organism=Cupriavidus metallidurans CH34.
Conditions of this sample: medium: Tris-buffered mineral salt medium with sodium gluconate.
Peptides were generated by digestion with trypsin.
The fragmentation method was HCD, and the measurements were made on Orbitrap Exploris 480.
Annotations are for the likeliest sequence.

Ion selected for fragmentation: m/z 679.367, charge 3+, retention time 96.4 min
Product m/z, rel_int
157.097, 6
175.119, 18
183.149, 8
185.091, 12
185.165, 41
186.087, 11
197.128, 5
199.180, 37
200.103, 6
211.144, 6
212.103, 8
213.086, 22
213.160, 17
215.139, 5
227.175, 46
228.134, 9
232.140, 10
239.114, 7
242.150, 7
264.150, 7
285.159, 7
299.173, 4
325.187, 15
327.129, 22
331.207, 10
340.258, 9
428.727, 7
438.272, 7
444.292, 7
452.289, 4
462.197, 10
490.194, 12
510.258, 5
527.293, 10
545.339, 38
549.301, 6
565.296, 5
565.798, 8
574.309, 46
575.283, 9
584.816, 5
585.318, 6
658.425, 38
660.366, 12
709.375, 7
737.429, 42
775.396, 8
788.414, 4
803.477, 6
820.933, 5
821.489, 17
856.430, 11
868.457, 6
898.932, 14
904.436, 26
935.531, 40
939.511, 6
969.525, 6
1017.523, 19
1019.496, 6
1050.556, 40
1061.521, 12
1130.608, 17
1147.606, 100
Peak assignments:
175.119 y(1) +R
527.293 y(5)
264.150 y(5)++
737.429 y(7) +PL
939.511 y(9) +AM
709.375 b(6)
428.727 b(7)++ +F
969.525 b(8) +L
549.301 b(9)++ +Q
584.816 b(10)++ +A
585.318 b(10)++ M+1
Assignment: RQPAQQFLQAMPLPPGTR (strong, 90%)
Modified residues: none; Formula: C90H146N28O24S; Bonds covered: 8 of 17; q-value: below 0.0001; Protein's organism: Cupriavidus metallidurans
Apparently also in the isolation window: ILLIEDEATLAR (2+), giving b(2) 227.175, b(3) 340.258, y(6) 660.366, y(7) 775.396, y(8) 904.436, y(9) 1017.523, y(10) 1130.608